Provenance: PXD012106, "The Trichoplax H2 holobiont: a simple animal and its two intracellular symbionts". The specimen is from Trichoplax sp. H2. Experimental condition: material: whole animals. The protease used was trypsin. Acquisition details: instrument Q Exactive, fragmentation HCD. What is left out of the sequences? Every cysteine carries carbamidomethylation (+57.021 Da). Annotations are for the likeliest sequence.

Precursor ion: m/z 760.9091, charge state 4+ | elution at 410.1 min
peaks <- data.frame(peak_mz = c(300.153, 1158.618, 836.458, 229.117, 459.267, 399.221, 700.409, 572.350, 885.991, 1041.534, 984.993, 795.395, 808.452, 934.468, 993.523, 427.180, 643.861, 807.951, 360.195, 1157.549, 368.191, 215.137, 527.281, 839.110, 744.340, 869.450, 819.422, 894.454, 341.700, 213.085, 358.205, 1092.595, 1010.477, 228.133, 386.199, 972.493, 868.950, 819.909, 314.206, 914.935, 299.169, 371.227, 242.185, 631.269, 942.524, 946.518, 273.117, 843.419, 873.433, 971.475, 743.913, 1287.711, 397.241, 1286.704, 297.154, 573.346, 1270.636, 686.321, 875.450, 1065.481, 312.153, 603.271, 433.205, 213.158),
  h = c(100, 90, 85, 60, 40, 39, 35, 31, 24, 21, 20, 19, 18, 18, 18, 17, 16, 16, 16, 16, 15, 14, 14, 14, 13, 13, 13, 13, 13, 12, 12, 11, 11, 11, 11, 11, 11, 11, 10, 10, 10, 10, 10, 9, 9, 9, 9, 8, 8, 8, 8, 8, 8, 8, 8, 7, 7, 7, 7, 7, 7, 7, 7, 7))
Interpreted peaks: 360.195: y_3 | 459.267: y_4 | 572.350: y_5 | 700.409: y_6 | 1158.618: y_10 | 1286.704: y_11 | 643.861: y_11²⁺ | 743.913: y_13²⁺ | 807.951: y_15²⁺ | 836.458: y_16²⁺ | 885.991: y_17²⁺ | 942.524: y_18²⁺ | 229.117: b_2 | 300.153: b_3 | 399.221: b_4 | 527.281: b_5 | 1010.477: b_10 | 1157.549: b_11 | 1270.636: b_12 | 371.227: a_4 | 213.085: int PD | 213.158: int LV | 228.133: int VQ | 242.185: int LK | 273.117: int GGAS | 299.169: int AVQ | 312.153: int PDV | 427.180: int PDVD | 433.205: int DGFL | 631.269: int PDVDGF | 808.452: y_15²⁺ isotope | 1287.711: y_11 isotope
Proposed peptide: DLAVQPDVDGFLVGGASLKPDFVQIVNAR - firm
PTMs: none | Formula: C137H218N36O42 | Calculated monoisotopic mass: 3039.6029 Da | Bonds covered: 16 of 28 | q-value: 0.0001 | Protein: Triosephosphate isomerase (TRIADDRAFT_38509, B3SCI7)